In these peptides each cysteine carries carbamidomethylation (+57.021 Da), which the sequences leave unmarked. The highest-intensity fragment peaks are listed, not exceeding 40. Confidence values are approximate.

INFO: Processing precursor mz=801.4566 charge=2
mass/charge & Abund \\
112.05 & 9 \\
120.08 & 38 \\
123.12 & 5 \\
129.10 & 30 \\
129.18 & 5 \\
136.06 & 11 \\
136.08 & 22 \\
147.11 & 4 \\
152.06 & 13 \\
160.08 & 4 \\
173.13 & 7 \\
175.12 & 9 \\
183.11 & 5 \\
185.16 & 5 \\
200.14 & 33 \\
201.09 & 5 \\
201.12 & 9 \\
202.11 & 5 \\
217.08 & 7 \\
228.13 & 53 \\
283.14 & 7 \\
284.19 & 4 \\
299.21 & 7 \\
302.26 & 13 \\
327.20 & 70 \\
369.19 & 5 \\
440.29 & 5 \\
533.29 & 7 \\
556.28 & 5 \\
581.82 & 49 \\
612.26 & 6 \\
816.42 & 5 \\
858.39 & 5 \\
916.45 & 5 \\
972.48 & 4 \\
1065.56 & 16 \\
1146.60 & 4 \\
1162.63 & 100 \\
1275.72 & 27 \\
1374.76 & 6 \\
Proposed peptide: NLVLPPALVESFFR 90%
Calculated monoisotopic mass: 1600.8977 Da
Error: +0.6 ppm
Explained intensity: 66%
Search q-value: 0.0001
Protein: Heat shock protein 70-putative (Hsp, D7FNB5)
Location: 357-370
Taxon: Ectocarpus siliculosus
Stretches of unproven order: N1-L2, P6-E10, S11-F13
Ions assigned: 120.08 (imm F) | 175.12 (y1+) | 200.14 (a2+) | 217.08 (int. ES) | 228.13 (b2+) | 299.21 (a3+) | 327.20 (b3+) | 440.29 (b4+) | 533.29 (y9++) | 556.28 (y4+) | 581.82 (y10++) | 1162.63 (y10+) | 1275.72 (y11+) | 1374.76 (y12+)

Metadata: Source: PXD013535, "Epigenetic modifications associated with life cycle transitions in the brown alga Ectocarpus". Species sampled: Ectocarpus siliculosus. The sample: strain: Ec32; material: histones from isolated nuclei; extract: acid-extracted histones, SDS-PAGE gel band, protease digest. Protease: trypsin. The mass spectrometer used was Q Exactive HF-X, with HCD as the fragmentation method.